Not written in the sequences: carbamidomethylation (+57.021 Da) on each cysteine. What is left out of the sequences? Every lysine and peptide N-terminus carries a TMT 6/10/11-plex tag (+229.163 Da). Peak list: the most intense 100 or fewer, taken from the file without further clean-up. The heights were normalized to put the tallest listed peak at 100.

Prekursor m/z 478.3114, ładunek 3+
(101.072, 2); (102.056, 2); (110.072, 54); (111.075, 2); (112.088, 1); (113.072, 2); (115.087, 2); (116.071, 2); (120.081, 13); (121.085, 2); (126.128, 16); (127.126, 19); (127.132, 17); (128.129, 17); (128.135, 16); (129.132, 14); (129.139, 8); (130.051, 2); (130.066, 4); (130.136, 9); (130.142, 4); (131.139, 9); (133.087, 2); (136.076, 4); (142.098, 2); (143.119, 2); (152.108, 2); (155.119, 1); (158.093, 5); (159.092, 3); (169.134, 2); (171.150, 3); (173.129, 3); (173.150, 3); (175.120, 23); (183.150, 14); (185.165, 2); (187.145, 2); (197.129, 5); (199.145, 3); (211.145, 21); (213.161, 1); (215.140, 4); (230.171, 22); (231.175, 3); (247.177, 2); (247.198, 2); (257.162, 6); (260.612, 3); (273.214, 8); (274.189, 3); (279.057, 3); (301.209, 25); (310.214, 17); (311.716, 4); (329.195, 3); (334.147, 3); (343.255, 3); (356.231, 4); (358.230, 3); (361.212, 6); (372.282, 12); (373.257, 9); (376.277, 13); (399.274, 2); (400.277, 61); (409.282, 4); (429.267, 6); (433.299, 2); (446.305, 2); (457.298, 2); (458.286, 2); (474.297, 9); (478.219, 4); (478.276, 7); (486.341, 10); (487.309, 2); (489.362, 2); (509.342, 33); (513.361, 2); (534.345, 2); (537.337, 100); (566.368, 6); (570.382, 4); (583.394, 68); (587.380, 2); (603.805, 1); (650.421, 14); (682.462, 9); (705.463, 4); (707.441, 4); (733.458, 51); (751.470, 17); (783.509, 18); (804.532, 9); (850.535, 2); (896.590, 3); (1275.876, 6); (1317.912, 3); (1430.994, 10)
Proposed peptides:
  AVHLTVPLVVR (confidence 0.99)
Formula: C64[13C]4H118N17[15N]O15
Precursor error: -0.3 ppm
Backbone bonds with an ion: 10 of 10
Protein match: Succinate--CoA ligase [ADP-forming] subunit beta (sucC, Q0KE75)
Position in protein: 338-348
Order taken from the database: none
Fragment assignments: imm H (110.072) | imm H 13C (111.075) | imm R-NH3 (112.088) | reporter ion (126.128) | reporter ion (127.126) | reporter ion (127.132) | reporter ion (128.129) | reporter ion (128.135) | reporter ion (129.132) | reporter ion (129.139) | reporter ion (130.136) | reporter ion (130.142) | reporter ion (131.139) | y1-NH3+ (158.093) | internal VP-CO (169.134) | internal VV-CO (171.150) | y1+ (175.120) | internal PL-CO (183.150) | internal LV-CO (185.165) | internal LT-CO (187.145) | internal VP (197.129) | internal VV (199.145) | internal PL (211.145) | internal LV (213.161) | internal LT (215.140) | whole tag (230.171) | whole tag 13C (231.175) | y2-NH3+ (257.162) | a1+ (273.214) | y2+ (274.189) | b1+ (301.209) | internal VPL (310.214) | y3-NH3+ (356.231) | a2+ (372.282) | y3+ (373.257) | b2+ (400.277) | internal VPLV (409.282) | b7++ (474.297) | y4+ (486.341) | a3+ (509.342) | b3+ (537.337) | y5-NH3+ (566.368) | y5+ (583.394) | b4+ (650.421) | y6+ (682.462) | b5-H2O+ (733.458) | b5+ (751.470) | y7+ (783.509) | b6+ (850.535) | y8+ (896.590)

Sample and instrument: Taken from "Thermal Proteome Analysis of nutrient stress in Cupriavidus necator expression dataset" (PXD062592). Derived from Cupriavidus necator H16. Sample conditions: strain: H16; material: cells. Digest: trypsin. Run on Q Exactive. The peak lists were processed by MaxQuant, which moves fragments of known charge to their 1+ m/z.